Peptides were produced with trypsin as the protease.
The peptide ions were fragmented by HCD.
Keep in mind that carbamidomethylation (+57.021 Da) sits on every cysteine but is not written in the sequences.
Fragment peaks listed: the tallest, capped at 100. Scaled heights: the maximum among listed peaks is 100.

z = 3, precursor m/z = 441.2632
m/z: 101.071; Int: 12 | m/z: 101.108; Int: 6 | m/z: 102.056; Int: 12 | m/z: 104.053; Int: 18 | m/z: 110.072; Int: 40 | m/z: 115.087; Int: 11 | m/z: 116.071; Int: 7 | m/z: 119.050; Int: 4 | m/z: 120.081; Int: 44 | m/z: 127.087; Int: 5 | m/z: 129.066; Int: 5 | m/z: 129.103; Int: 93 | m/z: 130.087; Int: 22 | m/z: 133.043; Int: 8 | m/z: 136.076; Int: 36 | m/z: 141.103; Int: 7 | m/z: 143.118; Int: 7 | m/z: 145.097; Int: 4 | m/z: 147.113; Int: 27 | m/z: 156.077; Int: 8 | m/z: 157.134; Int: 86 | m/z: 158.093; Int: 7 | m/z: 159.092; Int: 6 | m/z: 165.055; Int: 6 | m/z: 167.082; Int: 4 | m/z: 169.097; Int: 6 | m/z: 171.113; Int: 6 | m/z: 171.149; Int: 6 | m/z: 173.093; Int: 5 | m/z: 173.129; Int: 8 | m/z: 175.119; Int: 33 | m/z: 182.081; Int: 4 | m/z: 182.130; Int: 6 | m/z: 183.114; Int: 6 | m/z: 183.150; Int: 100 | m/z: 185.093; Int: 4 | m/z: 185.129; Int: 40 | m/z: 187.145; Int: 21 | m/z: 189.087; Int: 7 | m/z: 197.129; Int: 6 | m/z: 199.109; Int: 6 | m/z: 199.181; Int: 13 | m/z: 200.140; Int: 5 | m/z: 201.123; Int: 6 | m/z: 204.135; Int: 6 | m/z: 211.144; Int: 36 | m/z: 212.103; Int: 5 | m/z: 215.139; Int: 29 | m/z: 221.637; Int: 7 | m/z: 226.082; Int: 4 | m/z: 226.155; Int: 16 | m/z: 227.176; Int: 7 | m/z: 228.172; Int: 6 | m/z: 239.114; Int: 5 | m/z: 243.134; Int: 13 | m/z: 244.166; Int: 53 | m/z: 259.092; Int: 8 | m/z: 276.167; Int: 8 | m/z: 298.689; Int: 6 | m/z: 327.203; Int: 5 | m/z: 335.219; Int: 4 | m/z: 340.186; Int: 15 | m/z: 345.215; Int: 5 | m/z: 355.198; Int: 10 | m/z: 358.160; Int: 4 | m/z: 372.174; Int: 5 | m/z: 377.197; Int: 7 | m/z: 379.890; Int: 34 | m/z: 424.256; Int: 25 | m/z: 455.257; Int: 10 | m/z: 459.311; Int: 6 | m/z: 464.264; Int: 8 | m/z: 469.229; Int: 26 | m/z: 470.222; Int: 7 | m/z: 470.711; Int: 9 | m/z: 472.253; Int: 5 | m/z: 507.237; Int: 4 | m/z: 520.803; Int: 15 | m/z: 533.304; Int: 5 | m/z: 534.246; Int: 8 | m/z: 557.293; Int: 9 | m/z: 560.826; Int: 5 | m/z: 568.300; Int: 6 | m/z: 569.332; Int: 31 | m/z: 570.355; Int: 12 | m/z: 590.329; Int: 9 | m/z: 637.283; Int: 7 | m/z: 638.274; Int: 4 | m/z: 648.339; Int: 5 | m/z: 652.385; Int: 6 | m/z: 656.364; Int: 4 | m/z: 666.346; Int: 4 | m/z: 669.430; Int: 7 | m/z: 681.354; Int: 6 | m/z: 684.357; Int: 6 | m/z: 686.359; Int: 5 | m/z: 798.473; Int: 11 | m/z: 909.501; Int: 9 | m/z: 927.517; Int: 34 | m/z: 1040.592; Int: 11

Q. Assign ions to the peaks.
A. y1-H2O (129.10), a2 (157.13), y2 (244.17), b2 (185.13), y8 (927.52), y10+++ (379.89), y10++ (569.33), y1 (147.11), int PIEE (469.23), y4-H2O (424.26), y1-NH3 (130.09), y2-H2O (226.16), int PIE (340.19), y9++ (520.80), imm E (102.06), y9 (1040.59), y7 (798.47), y8-H2O++ (455.26), y8-H2O (909.50), y8++ (464.26), y4++ (221.64), y6 (669.43), int PIEEV (568.30), imm K (101.11), int IEE (372.17), y3-H2O (327.20), y3 (345.22), int EEV (358.16), y6++ (335.22)

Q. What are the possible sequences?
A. LAPIEEVKPTPK
Reliability: 0.99
Runners-up: nothing close